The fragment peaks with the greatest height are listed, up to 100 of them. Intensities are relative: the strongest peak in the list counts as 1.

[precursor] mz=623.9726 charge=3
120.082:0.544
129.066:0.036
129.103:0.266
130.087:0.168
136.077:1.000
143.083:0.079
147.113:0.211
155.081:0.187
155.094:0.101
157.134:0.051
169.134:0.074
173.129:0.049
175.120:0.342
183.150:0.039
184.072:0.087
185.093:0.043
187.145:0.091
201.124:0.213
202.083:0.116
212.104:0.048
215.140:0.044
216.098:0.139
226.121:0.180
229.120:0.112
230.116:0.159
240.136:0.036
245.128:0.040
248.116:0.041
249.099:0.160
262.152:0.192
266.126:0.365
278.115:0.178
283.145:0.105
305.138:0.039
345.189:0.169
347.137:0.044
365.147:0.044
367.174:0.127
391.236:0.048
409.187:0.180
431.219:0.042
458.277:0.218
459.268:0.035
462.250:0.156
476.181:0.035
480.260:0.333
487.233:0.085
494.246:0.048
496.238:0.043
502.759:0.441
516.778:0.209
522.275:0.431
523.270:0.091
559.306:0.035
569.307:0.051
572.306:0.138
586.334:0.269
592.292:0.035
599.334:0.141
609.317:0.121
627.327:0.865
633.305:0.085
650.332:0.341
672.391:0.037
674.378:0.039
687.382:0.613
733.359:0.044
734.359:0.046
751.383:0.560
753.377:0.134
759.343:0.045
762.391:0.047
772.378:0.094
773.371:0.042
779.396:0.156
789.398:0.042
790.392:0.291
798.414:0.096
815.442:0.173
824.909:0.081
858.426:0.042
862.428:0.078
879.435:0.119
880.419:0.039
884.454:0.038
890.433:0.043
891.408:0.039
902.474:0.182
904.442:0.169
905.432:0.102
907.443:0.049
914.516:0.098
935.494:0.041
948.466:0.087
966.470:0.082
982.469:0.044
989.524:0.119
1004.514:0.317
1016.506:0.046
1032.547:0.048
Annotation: 120.082 = Imm-F, 136.077 = Imm-Y, 175.120 = y(1), 184.072 = internal NS-H2O, 187.145 = internal TL-CO, 202.083 = internal NS, 212.104 = internal QT-H2O, 215.140 = internal TL, 216.098 = internal SQ, 230.116 = internal QT, 245.128 = y(2)-NH3, 248.116 = b(2)-H2O, 249.099 = b(2)-NH3, 262.152 = y(2), 266.126 = b(2), 278.115 = internal YN, 345.189 = y(3)-CH4SO, 347.137 = internal YNS-H2O, 365.147 = internal YNS, 367.174 = b(3), 409.187 = y(3), 431.219 = y(7)-H2O^2+, 458.277 = y(4)-CH4SO, 462.250 = b(4)-H2O, 480.260 = b(4), 487.233 = b(8)-H2O^2+, 496.238 = b(8)^2+, 522.275 = y(4), 586.334 = y(5)-CH4SO, 599.334 = a(5), 609.317 = b(5)-H2O, 627.327 = b(5), 633.305 = y(5)-NH3, 650.332 = y(5), 687.382 = y(6)-CH4SO, 734.359 = y(6)-NH3, 751.383 = y(6), 772.378 = b(6)-H2O, 773.371 = b(6)-NH3, 790.392 = b(6), 815.442 = y(7)-CH4SO, 879.435 = y(7), 902.474 = y(8)-CH4SO, 904.442 = b(7), 948.466 = y(8)-H2O, 966.470 = y(8)
Match: HQTLFYNSQTQLM(ox)SR [0.99]
Monoisotopic mass: 1868.8839 Da
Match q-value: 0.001
Neutral mass: 1868.896 Da
Stretches of unproven order: H1-Q2

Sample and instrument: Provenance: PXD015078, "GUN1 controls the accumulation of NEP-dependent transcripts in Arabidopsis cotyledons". Origin (species): Arabidopsis thaliana. The proteins had been digested by trypsin. Run on Q Exactive.